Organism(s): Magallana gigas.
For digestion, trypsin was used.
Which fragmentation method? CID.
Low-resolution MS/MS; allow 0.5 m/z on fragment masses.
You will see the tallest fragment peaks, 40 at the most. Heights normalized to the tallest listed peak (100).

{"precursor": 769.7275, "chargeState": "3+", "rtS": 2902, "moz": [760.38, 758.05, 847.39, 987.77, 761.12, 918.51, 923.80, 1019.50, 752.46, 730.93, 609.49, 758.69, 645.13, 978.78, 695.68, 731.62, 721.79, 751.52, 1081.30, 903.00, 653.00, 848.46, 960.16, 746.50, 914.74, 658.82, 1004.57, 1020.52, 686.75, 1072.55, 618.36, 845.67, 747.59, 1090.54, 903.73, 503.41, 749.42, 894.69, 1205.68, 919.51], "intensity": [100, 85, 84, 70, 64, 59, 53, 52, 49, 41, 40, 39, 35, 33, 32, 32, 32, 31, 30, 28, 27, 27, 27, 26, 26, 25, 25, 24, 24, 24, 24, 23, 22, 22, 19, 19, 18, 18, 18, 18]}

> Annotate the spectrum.
503.41: y4
618.36: y5
746.50: y6
847.39: y7
918.51: y8
1019.50: y9
1090.54: y10
1205.68: y11
923.80: y17(2+)
987.77: y18(2+)
609.49: b10(2+)
645.13: b11(2+)
695.68: b12(2+)
730.93: b13(2+)
845.67: b15(2+)
903.00: b16(2+)
1081.30: b19(2+)
848.46: y7 13C
919.51: y8 13C
1020.52: y9 13C

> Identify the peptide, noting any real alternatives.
{"WFKGDKVIQDATATQDINEK": "near certain, 99%"}